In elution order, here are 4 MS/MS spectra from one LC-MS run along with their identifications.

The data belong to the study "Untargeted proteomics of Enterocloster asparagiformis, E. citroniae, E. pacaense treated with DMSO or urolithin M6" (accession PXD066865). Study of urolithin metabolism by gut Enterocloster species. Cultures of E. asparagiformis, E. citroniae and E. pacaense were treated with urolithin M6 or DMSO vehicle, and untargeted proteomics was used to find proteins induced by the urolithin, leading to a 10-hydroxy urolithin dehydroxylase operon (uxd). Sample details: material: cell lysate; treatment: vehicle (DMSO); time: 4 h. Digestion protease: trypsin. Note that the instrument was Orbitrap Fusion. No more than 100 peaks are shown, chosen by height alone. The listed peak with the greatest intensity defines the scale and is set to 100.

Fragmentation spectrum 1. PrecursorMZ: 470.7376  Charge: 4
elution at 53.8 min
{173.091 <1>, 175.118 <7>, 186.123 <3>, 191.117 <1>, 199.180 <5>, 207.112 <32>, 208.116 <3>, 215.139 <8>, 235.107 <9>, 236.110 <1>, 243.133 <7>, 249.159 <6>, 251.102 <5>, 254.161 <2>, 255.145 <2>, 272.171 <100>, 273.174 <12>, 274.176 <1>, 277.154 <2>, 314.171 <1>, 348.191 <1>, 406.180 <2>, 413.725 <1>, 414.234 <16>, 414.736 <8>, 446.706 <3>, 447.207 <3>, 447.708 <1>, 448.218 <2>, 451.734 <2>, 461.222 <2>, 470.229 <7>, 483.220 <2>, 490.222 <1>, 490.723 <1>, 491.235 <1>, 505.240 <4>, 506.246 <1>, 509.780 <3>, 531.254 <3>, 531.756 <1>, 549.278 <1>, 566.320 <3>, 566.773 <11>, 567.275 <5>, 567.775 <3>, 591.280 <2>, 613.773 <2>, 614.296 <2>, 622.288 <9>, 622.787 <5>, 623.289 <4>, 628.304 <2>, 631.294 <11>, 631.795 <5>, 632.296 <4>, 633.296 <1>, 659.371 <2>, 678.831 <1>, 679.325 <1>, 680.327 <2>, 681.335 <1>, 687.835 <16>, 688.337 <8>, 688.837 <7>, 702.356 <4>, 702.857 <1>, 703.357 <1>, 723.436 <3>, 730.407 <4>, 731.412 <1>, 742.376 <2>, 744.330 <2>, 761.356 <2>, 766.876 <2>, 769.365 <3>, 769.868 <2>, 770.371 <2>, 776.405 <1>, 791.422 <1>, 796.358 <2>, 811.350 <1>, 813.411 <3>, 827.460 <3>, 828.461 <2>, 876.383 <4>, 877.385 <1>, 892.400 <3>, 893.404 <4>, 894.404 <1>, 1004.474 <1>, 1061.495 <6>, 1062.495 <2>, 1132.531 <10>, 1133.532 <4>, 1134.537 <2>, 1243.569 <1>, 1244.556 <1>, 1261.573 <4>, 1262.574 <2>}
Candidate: AYIEAGKDQQGKGFDPR (0.99)
Molecular formula: C82H126N24O27; Bonds covered: 6 of 16; Order not fixed by the main ion series: A1-Y2, A5-Q10, G11-D15
Ions assigned:
mz,ion
175.12,y1
186.12,internal GK
207.11,a2
208.12,a2 iso1
215.14,internal IE-28
235.11,b2
236.11,b2 iso1
243.13,internal IE
249.16,internal YI-28
254.16,y2-18
255.15,y2-17
272.17,y2
273.17,y2 iso1
274.18,y2 iso2
277.15,internal YI
314.17,internal IEA
348.19,b3
448.22,internal KGFD
549.28,y15(3+)
702.36,y13(2+)
702.86,y13(2+) iso1
703.36,y13(2+) iso2
766.88,y14(2+)
776.41,y7

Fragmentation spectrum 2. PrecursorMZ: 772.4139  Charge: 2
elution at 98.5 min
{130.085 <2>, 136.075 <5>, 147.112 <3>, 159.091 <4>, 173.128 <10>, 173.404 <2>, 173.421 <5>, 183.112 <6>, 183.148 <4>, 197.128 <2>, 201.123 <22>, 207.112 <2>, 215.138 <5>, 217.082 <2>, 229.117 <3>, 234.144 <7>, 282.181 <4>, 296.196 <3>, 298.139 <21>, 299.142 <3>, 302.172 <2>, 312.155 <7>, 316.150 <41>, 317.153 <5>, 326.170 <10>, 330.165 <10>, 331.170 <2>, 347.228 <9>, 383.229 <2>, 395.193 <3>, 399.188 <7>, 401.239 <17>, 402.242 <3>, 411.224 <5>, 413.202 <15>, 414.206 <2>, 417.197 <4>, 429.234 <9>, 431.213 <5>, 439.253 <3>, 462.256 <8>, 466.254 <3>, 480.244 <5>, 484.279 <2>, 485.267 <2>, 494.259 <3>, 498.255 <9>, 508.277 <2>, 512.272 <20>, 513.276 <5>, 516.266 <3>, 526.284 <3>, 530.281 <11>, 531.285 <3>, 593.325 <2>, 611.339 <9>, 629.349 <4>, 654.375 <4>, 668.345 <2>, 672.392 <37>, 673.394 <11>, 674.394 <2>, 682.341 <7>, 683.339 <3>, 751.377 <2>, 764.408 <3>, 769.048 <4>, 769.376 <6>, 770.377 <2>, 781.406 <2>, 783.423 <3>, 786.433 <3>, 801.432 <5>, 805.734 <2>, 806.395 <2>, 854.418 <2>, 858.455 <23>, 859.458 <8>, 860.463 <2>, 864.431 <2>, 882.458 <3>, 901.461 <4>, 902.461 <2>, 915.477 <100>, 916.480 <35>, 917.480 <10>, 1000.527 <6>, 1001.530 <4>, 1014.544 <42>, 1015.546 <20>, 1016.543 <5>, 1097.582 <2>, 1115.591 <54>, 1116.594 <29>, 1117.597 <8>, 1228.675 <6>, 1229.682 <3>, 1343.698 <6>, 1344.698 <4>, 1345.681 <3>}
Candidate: VTDITVGGEPLDLSK (0.99)
Molecular formula: C67H114N16O25; Bonds covered: 12 of 14; Order not fixed by the main ion series: V1-T2, P10-L11
Ions assigned:
mz,ion
130.09,y1-17
147.11,y1
173.13,a2
183.11,b2-18
197.13,internal IT-18
201.12,b2
215.14,internal IT
217.08,internal TD
229.12,internal DI
234.14,y2
298.14,b3-18
299.14,b3-18 iso1
312.16,internal TDI-18
316.15,b3
317.15,b3 iso1
326.17,internal PLD
330.17,internal TDI
331.17,internal TDI iso1
347.23,y3
401.24,a4
402.24,a4 iso1
411.22,b4-18
429.23,b4
431.21,internal TDIT
439.25,internal PLDL
462.26,y4
512.27,b5-18
513.28,b5-18 iso1
526.28,internal PLDLS
530.28,b5
531.29,b5 iso1
611.34,b6-18
629.35,b6
654.38,y6-18
672.39,y6
673.39,y6 iso1
674.39,y6 iso2
783.42,y7-18
801.43,y7
854.42,b9-18
858.46,y8
859.46,y8 iso1
860.46,y8 iso2
915.48,y9
916.48,y9 iso1
917.48,y9 iso2
1014.54,y10
1015.55,y10 iso1
1016.54,y10 iso2
1097.58,y11-18
1115.59,y11
1116.59,y11 iso1
1117.60,y11 iso2
1228.68,y12
1229.68,y12 iso1
1343.70,y13
1344.70,y13 iso1

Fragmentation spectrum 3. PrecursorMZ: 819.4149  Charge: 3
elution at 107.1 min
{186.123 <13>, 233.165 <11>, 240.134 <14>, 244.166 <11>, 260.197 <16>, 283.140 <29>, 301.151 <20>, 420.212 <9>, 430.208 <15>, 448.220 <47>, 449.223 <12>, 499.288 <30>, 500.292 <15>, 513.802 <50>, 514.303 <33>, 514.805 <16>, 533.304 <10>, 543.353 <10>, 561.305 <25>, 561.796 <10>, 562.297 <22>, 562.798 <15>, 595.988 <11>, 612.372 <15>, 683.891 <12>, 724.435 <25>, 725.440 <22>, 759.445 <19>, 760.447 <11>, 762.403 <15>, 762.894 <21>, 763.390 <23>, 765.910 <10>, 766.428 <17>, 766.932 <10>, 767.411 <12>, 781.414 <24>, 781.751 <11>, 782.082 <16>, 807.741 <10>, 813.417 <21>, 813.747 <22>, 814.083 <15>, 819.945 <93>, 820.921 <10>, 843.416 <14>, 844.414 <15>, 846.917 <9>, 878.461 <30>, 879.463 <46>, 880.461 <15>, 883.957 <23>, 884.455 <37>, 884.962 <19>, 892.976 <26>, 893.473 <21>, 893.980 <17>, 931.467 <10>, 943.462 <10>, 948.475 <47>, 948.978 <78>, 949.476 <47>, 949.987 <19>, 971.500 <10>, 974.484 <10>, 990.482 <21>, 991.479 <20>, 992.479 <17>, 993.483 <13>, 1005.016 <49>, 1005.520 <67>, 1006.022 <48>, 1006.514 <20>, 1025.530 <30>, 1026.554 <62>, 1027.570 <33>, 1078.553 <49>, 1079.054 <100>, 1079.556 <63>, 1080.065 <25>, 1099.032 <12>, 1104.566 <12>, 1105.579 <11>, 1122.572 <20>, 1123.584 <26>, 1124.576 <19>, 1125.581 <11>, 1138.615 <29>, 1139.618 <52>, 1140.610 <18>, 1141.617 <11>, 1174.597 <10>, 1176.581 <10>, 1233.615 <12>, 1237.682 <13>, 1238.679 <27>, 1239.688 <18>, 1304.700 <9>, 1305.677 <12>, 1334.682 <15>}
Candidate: DGKFIEEIGYYDPTREPSVIK (0.90)
Molecular formula: C112H170N26O36; Bonds covered: 9 of 20; Order not fixed by the main ion series: D1-K3, E7-I8, G9-Y10, Y11-D12, P13-E16, P17-V19, I20-K21
Ions assigned:
mz,ion
260.20,y2
283.14,b3-18
301.15,b3
430.21,b4-18
448.22,b4
449.22,b4 iso1
513.80,y9(2+)
514.30,y9(2+) iso1
514.81,y9(2+) iso2
543.35,y5
561.31,b5
762.89,y13(2+)
763.39,y13(2+) iso1
813.42,prec-18(3+)
813.75,prec-18(3+) iso1
814.08,prec-18(3+) iso2
883.96,y15(2+)
884.46,y15(2+) iso1
884.96,y15(2+) iso2
948.48,y16(2+)
948.98,y16(2+) iso1
949.48,y16(2+) iso2
1005.02,y17(2+)
1005.52,y17(2+) iso1
1006.02,y17(2+) iso2
1078.55,y18(2+)
1079.05,y18(2+) iso1
1079.56,y18(2+) iso2
1080.07,y18(2+) iso3
1099.03,b19(2+)
1304.70,y11
Likely co-fragmented peptide: AAEKVLFPTFLSEGK (2+, m/z 818.95): y4 420.21, b5 499.29, b6 612.37, b7 759.45, y7 781.41, y8 878.46, y9 1025.53, y10 1138.62, y11 1237.68

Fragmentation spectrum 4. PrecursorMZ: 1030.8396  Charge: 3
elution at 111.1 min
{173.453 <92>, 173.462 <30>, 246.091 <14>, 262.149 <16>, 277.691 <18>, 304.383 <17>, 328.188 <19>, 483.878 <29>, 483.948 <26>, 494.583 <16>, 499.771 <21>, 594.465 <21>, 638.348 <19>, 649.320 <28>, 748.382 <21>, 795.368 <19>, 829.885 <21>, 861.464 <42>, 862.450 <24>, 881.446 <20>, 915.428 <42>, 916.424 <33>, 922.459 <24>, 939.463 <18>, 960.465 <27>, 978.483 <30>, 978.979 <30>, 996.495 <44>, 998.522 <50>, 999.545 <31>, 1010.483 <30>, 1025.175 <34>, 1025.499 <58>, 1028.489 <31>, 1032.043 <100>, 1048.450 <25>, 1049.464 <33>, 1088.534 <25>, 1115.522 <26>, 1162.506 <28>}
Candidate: VLDYSEHALASGSGAEAASYIHLVDQTTGK (0.90)
Molecular formula: C134H208N36O48; Bonds covered: 9 of 29; Order not fixed by the main ion series: V1-D3, Y4-A8, S11-A17, A18-I21, D25-K30
Ions assigned:
mz,ion
328.19,b3
499.77,y9(2+)
649.32,y6
748.38,y7
829.89,b17(2+)
861.46,y8
915.43,b8
916.42,b8 iso1
996.50,y20(2+)
998.52,y9
1010.48,b9-18
1025.18,prec-17(3+)
1028.49,b9
1088.53,y22(2+)
1115.52,b22(2+)